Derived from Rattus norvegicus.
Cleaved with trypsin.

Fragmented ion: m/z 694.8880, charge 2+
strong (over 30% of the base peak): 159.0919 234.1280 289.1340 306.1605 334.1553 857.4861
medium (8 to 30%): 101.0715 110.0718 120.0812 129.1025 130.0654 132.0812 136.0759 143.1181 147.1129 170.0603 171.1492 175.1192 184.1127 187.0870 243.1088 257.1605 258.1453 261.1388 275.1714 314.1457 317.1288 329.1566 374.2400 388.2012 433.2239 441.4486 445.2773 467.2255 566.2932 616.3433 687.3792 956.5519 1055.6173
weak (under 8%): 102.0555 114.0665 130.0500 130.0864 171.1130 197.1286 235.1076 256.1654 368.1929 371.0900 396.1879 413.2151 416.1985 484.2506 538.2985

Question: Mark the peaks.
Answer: 147.1129 -> y1 +K | 275.1714 -> y2 +Q | 374.2400 -> y3 +V | 445.2773 -> y4 +A | 616.3433 -> y6 +GN | 687.3792 -> y7 +A | 857.4861 -> y9 +GL | 956.5519 -> y10 +V | 1055.6173 -> y11 +V | 334.1553 -> b2 +WF | 433.2239 -> b3 +V | 129.1025 -> y1-H2O | 130.0864 -> y1-NH3 | 257.1605 -> y2-H2O | 258.1453 -> y2-NH3 | 306.1605 -> a2 | 143.1181 -> int GL-CO | 171.1130 -> int GL | 243.1088 -> int AGN | 256.1654 -> int VVG | 314.1457 -> int AGNA | 413.2151 -> int NAVQ | 101.0715 -> immonium Q | 120.0812 -> immonium F | 159.0919 -> immonium W

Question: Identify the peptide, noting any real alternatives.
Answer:
  WFVVGLAGNAVQK: 99%

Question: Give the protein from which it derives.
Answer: Neutrophil gelatinase-associated lipocalin (Lcn2, P30152), residues 51 to 63.

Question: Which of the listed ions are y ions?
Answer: y1, y2, y3, y4, y6, y7, y9, y10 and y11.